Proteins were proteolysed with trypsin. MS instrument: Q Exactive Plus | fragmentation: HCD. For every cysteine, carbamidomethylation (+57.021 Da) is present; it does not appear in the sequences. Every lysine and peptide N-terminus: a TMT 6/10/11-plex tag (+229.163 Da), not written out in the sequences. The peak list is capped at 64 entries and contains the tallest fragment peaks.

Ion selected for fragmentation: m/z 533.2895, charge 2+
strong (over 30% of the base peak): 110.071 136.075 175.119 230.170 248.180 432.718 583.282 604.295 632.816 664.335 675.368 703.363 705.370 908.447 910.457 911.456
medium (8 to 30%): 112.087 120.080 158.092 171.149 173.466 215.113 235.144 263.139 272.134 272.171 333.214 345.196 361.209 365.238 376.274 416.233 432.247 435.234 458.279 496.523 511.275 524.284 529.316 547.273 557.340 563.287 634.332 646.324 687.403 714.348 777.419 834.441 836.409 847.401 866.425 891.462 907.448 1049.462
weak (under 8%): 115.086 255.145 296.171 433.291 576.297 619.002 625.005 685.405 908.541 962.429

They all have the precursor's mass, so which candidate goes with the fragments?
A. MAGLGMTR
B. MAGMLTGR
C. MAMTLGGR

Option: C; peptide: MAMTLGGR.

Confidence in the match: 0.99
Explained peaks:
  175.119 y1
  634.332 y6
  705.370 y7
  361.209 b1
  432.247 b2
  563.287 b3
  664.335 b4
  777.419 b5
  834.441 b6
  891.462 b7
  158.092 y1-NH3
  215.113 y2-NH3
  272.134 y3-NH3
  646.324 b4-H2O
  333.214 a1
  524.284 precursor-H2O 2+
  112.087 imm. R-NH3
  230.170 intact tag